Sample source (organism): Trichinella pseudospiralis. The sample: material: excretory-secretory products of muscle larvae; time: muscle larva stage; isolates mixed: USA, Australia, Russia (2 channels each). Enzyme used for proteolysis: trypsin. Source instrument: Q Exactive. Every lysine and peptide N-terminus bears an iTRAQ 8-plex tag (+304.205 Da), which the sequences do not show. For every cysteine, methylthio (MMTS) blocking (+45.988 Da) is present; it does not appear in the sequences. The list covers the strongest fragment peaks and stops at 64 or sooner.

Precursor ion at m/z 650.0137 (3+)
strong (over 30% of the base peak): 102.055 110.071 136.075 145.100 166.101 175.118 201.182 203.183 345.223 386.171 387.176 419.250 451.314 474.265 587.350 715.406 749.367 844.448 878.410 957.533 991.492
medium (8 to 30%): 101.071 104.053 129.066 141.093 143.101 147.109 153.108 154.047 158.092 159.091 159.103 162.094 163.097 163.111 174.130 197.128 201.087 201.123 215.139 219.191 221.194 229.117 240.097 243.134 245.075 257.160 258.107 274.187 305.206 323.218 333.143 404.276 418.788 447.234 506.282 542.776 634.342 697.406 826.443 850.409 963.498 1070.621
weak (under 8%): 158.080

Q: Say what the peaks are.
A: 878.410 = b5; 844.448 = y7; 749.367 = b4; 175.118 = y1; 419.250 = b1; 474.265 = y4; 991.492 = b6; 587.350 = y5; 345.223 = y3; 102.055 = imm. E; 715.406 = y6; 957.533 = y8; 634.342 = b3; 243.134 = int EL; 101.071 = imm. Q; 245.075 = int DE; 201.087 = int EA; 240.097 = int EQ-H2O; 506.282 = b2; 826.443 = y7-H2O; 258.107 = int EQ; 215.139 = int EL-CO; 963.498 = a6; 1070.621 = y9; 274.187 = y2; 257.160 = y2-NH3; 697.406 = y6-H2O; 158.092 = y1-NH3

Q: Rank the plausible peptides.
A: NSQDELIEQIEAVR 0.99

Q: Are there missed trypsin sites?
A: None present.

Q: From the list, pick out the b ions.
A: b1, b2, b3, b4, b5 and b6.

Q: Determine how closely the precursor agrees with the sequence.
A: Expected m/z 650.0145; deviation -1.2 ppm.